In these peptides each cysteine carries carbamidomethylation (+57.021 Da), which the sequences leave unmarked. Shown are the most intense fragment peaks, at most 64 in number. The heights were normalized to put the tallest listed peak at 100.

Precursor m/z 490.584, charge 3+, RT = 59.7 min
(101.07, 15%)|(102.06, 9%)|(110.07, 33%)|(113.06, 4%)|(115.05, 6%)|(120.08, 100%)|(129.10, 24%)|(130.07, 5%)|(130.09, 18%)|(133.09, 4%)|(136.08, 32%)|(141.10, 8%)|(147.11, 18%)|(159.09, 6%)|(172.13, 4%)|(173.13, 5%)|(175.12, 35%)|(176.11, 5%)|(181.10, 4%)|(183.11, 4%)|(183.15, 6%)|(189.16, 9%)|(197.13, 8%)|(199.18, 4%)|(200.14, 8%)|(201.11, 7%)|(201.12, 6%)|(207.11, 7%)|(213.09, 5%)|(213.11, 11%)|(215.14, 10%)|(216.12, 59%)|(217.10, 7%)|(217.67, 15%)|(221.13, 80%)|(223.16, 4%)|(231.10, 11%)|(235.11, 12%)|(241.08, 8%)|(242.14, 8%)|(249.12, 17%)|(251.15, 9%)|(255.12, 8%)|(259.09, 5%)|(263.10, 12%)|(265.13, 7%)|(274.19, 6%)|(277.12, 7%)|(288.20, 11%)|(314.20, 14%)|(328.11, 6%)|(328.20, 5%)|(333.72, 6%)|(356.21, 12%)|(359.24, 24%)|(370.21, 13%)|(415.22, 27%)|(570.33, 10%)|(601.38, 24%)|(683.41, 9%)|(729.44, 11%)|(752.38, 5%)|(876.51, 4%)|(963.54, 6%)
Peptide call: TFEESFQK(gg)ALR
Estimated confidence: secure, 99%
Other possibilities: -
Modifications: a diglycine remnant of ubiquitin on K8
Share of listed intensity explained: 38%
Cleavages seen: 8 of 10
Organism: Homo sapiens
Measured neutral mass: 1468.730 Da
Interpreted peaks: 175.12 = y1+, 288.20 = y2+, 359.24 = y3+, 601.38 = y4+, 729.44 = y5+, 876.51 = y6+, 963.54 = y7+, 249.12 = b2+, 221.13 = a2+, 101.07 = immonium Q, 102.06 = immonium E, 120.08 = immonium F

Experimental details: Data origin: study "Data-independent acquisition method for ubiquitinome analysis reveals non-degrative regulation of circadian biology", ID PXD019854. This sample is of Homo sapiens origin. Experimental condition: strain: U2OS; material: cells; treatment: MG132 (proteasome inhibitor); dose: 10 µM; time: 4 h; medium: DMEM with 10% fetal bovine serum; extract: diGly (K-ε-GG) antibody enrichment; fraction: pool P1. The protein sample was treated with trypsin for digestion. Precursors were fragmented using HCD; instrument: Q Exactive.